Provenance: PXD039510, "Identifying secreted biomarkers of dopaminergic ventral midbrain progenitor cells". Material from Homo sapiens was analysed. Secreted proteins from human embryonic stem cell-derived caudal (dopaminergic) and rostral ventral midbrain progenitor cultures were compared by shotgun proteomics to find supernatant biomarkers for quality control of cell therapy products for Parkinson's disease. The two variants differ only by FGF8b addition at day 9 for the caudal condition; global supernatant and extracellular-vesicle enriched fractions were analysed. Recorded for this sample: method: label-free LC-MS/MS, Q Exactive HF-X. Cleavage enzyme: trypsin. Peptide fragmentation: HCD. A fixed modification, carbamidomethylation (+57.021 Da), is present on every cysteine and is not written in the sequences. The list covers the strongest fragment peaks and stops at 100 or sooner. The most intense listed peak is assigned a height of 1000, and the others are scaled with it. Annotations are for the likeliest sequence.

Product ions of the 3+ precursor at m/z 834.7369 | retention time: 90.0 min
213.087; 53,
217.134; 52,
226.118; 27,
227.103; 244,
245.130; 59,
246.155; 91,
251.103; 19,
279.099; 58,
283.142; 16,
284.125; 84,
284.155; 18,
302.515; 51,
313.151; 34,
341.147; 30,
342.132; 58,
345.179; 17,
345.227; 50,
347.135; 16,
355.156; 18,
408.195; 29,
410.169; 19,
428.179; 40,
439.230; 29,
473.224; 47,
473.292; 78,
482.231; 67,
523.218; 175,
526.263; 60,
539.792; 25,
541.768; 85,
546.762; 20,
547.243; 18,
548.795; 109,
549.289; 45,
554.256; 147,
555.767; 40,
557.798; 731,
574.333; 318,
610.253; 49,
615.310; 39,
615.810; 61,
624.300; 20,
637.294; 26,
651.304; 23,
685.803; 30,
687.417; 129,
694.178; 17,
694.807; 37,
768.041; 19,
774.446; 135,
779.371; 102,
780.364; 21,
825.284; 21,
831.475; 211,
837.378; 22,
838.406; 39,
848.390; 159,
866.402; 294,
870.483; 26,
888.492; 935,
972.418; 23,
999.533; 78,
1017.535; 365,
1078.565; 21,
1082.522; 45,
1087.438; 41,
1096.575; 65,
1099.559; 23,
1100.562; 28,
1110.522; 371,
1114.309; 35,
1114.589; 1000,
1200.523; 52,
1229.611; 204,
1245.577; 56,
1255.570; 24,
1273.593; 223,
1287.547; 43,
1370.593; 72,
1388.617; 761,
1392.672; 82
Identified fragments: 1114.589 [y11]; 888.492 [y9]; 1388.617 [b12]; 557.798 [y11(2+)]; 1110.522 [b10]; 1017.535 [y10]; 574.333 [y5]; 866.402 [b8]; 227.103 [int(PE)]; 1273.593 [b11]; 831.475 [y8]; 1229.611 [y12]; 523.218 [int(PFYD)]; 848.390 [b8-18]; 554.256 [b5]; 774.446 [y7]; 687.417 [y6]; 548.795 [y11-18(2+)]; 779.371 [b7]; 246.155 [y2]; 284.125 [int(PEG)]; 1392.672 [y13]; 473.292 [y4]; 999.533 [y10-18]; 1370.593 [b12-18]; 482.231 [b9(2+)]; 1096.575 [y11-18]; 526.263 [a5]; 245.130 [int(PF)]; 342.132 [int(DPE)]; 279.099 [int(YD)]; 213.087 [int(DP)]; 217.134 [int(PF-28)]; 345.227 [y3]; 473.224 [b9-18(2+)]; 1082.522 [a10]; 549.289 [y11-17(2+)]; 428.179 [int(PEGGS)]; 555.767 [b10(2+)]; 615.310 [y12(2+)]; 838.406 [a8]; 694.807 [b12(2+)]; 313.151 [int(PQS)]; 685.803 [b12-18(2+)]; 341.147 [int(PEGG)]; 408.195 [int(PFY)]; 226.118 [int(PQ)]; 637.294 [b11(2+)]; 870.483 [y9-18]; 1255.570 [b11-18]; 651.304 [b6]; 546.762 [b10-18(2+)]; 251.103 [int(YD-28)]
Sequence: TSLDHPQSPFYDPEGGSITQVAR, confident
Modified residues: none | Theoretical neutral mass: 2501.1823 Da | Error: +2.6 ppm | Explained intensity: 91% | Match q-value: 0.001 | Protein match: Spondin-1 (SPON1, Q9HCB6) | Precursor neutral mass: 2501.189 Da